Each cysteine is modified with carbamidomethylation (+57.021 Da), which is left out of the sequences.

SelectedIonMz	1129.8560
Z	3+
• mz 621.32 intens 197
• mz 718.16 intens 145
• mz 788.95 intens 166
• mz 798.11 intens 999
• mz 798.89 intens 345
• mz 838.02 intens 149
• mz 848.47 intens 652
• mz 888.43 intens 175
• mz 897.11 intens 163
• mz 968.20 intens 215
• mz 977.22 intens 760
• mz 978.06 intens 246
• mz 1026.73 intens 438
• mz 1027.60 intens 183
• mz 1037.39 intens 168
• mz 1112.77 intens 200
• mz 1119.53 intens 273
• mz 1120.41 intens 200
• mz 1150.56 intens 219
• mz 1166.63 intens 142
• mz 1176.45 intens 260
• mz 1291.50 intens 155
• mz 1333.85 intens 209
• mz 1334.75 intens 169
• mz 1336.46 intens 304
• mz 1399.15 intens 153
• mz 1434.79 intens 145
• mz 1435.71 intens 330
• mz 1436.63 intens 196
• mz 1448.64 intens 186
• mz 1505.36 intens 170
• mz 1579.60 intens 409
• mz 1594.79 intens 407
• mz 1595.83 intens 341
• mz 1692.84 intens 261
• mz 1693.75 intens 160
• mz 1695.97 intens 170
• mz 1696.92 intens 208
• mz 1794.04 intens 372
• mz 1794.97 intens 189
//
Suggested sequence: ADDSGFQSN[+0.9840]NLWVGSLTPETTESDLTELFGR - doubtful or ADDSGFQSNN[+0.9840]LWVGSLTPETTESDLTELFGR - doubtful or ADDSGFQ[+0.9840]SNNLWVGSLTPETTESDLTELFGR - doubtful
The peaks do not settle the modification site.
Neutral mass: 3386.546 Da
Fragment matches under the best match:
621.32  y5
1166.63  y10
1594.79  y14
798.11  y14++
1695.97  y15 +T
848.47  y15++
977.22  y18++ +GSL
1026.73  y19++ +V
1119.53  y20++ +W
1150.56  b11
1336.46  b12 +W
1435.71  b13 +V
1579.60  b15 +GS
1692.84  b16 +L
1794.04  b17 +T
1333.85  b25++
1448.64  b27++ +TE
1505.36  b28++ +L
968.20  y18-H2O++
838.02  b16-H2O++
888.43  b17-H2O++
1037.39  b10 or y9
1176.45  y21++ or b22++
1436.63  b13 M+1
1595.83  y14 M+1
1693.75  b16 M+1
1696.92  y15 M+1
1794.97  b17 M+1

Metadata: Organism: Arabidopsis thaliana. Peptides were generated by digestion with trypsin. Spectrometer: LTQ Orbitrap Velos. Fragments were measured at unit resolution, so match them within 0.5 m/z.